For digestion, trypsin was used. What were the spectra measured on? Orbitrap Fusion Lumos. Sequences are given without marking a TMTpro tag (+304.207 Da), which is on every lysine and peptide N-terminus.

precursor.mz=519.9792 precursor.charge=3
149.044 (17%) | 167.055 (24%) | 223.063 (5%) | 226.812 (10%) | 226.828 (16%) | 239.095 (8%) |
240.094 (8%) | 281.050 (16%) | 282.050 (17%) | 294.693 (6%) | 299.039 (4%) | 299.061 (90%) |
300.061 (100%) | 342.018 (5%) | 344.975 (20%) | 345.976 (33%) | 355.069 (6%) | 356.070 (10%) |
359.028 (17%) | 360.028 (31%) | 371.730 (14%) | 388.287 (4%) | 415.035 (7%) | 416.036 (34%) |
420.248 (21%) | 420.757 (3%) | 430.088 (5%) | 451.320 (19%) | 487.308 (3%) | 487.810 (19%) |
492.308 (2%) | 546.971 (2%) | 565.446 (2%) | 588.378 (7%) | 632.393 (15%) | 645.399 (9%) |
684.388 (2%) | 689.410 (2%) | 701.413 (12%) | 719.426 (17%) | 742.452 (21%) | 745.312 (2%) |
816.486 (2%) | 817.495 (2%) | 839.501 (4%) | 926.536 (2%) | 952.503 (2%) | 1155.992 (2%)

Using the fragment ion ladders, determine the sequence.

Precursor neutral mass is 1556.916 Da (m/z 519.9792, charge state 3+).

In the y series, reading runs from the C-terminus and begins at water plus a proton (19.018):
y1 451.320: +432.302 = K(+304.21)
y2 588.378: +137.058 = H
y3 645.399: +57.021 = G
y4 742.452: +97.053 = P
y5 839.501: +97.049 = P
y6 926.536: +87.035 = S
From the last y ion to the whole peptide (MH+): 631.39 = an unread stretch

b series, reading in from the N-terminus, initial value a proton (1.007):
b? 632.393: +631.386 = an unread stretch
b? 719.426: +87.033 = S

Result: [631.386]SPPGHK, incomplete where a mass is shown.

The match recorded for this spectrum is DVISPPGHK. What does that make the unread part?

631.386: [TMTpro]-DVI, 631.387 by calculation
Its calculated mass is 1556.917 Da, and the precursor gives 1556.916.

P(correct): 99%
Ion assignments: 294.693 (y2++) | 371.730 (y4++) | 451.320 (y1+) | 588.378 (y2+) | 632.393 (b3+) | 645.399 (y3+) | 701.413 (b4-H2O+) | 719.426 (b4+) | 742.452 (y4+) | 839.501 (y5+) | 926.536 (y6+)